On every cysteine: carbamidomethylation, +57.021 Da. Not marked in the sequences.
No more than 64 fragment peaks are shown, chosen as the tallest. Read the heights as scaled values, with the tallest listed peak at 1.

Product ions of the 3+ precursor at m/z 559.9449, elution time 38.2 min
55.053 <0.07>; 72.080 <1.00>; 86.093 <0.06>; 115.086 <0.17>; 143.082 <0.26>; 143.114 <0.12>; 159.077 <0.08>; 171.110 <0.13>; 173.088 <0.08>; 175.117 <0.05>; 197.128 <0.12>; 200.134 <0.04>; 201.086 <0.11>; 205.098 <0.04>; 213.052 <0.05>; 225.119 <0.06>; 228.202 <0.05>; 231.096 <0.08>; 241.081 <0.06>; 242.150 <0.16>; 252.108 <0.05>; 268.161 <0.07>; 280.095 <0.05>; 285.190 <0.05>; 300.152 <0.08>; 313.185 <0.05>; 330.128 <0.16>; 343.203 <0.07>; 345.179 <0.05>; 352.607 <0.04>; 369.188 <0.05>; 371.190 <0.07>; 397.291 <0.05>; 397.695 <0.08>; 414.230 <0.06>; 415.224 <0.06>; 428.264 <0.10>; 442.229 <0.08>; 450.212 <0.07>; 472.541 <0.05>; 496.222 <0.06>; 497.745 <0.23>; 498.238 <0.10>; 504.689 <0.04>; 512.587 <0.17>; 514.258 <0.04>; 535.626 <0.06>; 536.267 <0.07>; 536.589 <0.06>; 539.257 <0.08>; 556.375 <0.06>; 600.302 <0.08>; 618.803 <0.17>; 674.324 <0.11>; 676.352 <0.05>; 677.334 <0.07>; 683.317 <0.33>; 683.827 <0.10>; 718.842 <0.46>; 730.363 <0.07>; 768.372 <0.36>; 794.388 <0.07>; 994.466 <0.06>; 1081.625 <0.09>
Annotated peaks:
* 72.080 = Imm-V
* 718.842 = y14^2+
* 768.372 = y15^2+
* 683.317 = y13^2+
* 143.082 = b2
* 497.745 = y10^2+
* 115.086 = a2
* 618.803 = y12^2+
* 512.587 = y15^3+
* 242.150 = b3
* 330.128 = AEE internal
* 674.324 = y13-H2O^2+
* 201.086 = AE internal
* 428.264 = y4
* 300.152 = VAE internal
* 397.695 = y8^2+
* 442.229 = b5
* 600.302 = y6
* 536.267 = y16^3+
* 371.190 = AVAE internal
* 794.388 = y8
* 994.466 = y10
* 86.093 = Imm-L/I
* 414.230 = a5
* 285.190 = a4
* 175.117 = y1
* 369.188 = y7^2+
* 313.185 = b4
* 252.108 = GHG internal
Best match: AAVAEELAEGHGDVGPR - 99%
Modifications: none; Elemental formula: C70H112N22O26; Precursor error: +0.6 ppm; Matched intensity: 67%; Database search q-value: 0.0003; Stretches of unproven order: E6-L7, A8-E9, G12-D13, V14-P16

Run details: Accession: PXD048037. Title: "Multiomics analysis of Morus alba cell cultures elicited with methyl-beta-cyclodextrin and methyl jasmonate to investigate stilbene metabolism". The sample analysed here came from Morus alba. Experimental condition: material: suspension culture cells; extract: total protein, phenol extraction, tryptic digest. Proteins were cut into peptides with trypsin. Spectra were acquired by CID fragmentation; the instrument was 6550 iFunnel Q-TOF LC/MS.